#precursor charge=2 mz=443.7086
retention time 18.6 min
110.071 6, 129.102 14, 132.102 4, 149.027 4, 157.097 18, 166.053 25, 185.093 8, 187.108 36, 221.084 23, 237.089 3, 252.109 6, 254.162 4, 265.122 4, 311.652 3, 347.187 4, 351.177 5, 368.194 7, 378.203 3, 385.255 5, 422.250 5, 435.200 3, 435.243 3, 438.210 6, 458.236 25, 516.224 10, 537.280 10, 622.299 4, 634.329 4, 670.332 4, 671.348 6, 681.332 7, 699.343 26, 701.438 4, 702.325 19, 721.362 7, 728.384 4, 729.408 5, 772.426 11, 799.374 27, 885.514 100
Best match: SPSVHNVM[Oxidation] 0.99
Modified residues: oxidation on M8; Molecular formula: C36H59N11O13S; Monoisotopic mass: 885.4015 Da; Precursor error: +1.3 ppm; Cleavages seen: 5 of 7; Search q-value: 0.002; From protein: Mucin-4 (MUC4, Q99102); Location: 104-111; Taxon: Homo sapiens; Residues whose order the peaks leave open: S3-V4, H5-N6
Fragment annotation:
110.071 immonium H
157.097 a2
166.053 y1
185.093 b2
265.122 y2
311.652 b6^2
351.177 int VHN
435.200 precursor-NH3^2
438.210 int SVHN
516.224 y4
622.299 b6
634.329 int PSVHNV
702.325 y6
721.362 b7
799.374 y7

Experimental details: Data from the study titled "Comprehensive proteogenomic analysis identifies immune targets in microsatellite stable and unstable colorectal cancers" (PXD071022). The sample under study is from Homo sapiens. The sample: material: primary tumor tissue (colon); clinical group: colorectal adenocarcinoma; extract: HLA class I peptides (W6/32 immunoprecipitation). Peptides analyzed as is, no protease digest. The spectra were recorded on Orbitrap Ascend.